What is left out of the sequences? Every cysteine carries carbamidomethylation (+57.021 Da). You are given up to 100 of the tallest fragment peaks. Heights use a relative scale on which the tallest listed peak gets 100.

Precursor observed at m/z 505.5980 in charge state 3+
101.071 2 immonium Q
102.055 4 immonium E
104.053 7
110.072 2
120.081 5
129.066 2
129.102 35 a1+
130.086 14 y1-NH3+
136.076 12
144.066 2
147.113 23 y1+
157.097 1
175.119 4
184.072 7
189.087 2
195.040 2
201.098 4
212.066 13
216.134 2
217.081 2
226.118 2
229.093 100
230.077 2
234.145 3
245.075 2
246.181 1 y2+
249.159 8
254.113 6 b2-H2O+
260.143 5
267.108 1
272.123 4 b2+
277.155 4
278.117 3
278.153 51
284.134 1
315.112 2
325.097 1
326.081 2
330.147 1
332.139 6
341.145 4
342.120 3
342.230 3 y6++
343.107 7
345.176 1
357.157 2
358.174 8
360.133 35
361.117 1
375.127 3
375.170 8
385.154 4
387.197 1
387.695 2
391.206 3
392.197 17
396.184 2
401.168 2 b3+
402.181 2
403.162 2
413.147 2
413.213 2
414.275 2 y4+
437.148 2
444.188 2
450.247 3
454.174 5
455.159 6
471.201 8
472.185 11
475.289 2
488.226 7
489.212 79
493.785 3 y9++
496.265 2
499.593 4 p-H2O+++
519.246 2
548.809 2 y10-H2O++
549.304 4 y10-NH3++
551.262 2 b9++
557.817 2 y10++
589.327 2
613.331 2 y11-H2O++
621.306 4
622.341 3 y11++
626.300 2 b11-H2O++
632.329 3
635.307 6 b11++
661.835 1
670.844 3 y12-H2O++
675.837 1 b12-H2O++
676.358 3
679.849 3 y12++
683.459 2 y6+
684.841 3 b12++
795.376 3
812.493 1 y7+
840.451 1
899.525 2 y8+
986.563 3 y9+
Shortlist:
  K(fo)DEQSSELRPAVK 45%
  (fo)-KDEQSSELRPAVK 45%
Protein match: Myelin protein P0 (Mpz, A0A5F8MPM4)
Taxon: Mus musculus
Precursor neutral mass: 1513.772 Da

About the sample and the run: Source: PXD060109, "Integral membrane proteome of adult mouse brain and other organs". The sample was taken from Mus musculus. Protease: trypsin.